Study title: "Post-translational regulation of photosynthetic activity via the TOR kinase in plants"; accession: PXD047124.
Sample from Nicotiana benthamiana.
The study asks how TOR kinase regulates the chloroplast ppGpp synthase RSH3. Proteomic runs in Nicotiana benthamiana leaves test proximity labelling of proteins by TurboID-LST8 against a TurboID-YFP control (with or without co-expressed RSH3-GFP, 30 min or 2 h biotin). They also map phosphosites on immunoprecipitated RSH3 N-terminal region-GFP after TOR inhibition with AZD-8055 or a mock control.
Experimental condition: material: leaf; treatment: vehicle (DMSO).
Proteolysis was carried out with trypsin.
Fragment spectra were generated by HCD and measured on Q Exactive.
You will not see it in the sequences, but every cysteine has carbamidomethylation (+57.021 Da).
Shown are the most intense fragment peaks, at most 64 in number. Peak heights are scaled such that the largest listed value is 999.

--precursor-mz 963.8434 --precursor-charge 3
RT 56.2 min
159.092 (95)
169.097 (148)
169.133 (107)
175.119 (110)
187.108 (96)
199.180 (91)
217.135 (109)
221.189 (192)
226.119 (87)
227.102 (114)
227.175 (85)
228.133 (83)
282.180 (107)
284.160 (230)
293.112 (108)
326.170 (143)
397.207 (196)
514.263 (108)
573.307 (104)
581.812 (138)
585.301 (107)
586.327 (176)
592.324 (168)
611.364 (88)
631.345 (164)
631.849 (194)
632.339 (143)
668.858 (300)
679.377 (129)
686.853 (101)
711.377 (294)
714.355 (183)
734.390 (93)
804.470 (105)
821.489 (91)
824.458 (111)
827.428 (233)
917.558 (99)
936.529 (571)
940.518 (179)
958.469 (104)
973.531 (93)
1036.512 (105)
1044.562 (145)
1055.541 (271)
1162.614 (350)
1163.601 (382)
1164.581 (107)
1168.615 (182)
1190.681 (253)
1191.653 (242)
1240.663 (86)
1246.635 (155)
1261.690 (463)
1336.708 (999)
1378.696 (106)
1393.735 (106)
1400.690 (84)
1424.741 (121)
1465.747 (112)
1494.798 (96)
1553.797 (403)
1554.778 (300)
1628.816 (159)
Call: ANGVLRPIDPEVYEPALDILEAYGFK (99%)
Molecular formula: C134H205N31O40
Calculated monoisotopic mass: 2888.4960 Da
Bond coverage: 14 of 25
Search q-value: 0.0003
From protein: Alpha-aminoadipic semialdehyde synthase isoform X1 (LOC107827281, A0AC58RYA9)
Residues: 1012-1037
Neutral mass: 2888.508 Da
Order not shown by the fragments: A1-R6, P7-I8, P10-E11, P15-A16, Y23-K26
Ion assignments: int. PA (169.097) | int. IL-CO (199.180) | int. PE (227.102) | int. IL (227.175) | int. PAL (282.180) | int. YE (293.112) | int. PID (326.170) | int. PALD (397.207) | y4 (514.263) | b11-NH3^2 (573.307) | b11^2 (581.812) | y5 (585.301) | b6 (611.364) | b12^2 (631.345) | b12^2 13C (631.849) | y12^2 (668.858) | y6 (714.355) | b8-NH3 (804.470) | b8 (821.489) | y7 (827.428) | b9 (936.529) | y8 (940.518) | y9 (1055.541) | b11 (1162.614) | y10 (1168.615) | b12 (1261.690) | y12 (1336.708) | b13 (1424.741) | y13 (1465.747) | b14 (1553.797) | y14 (1628.816)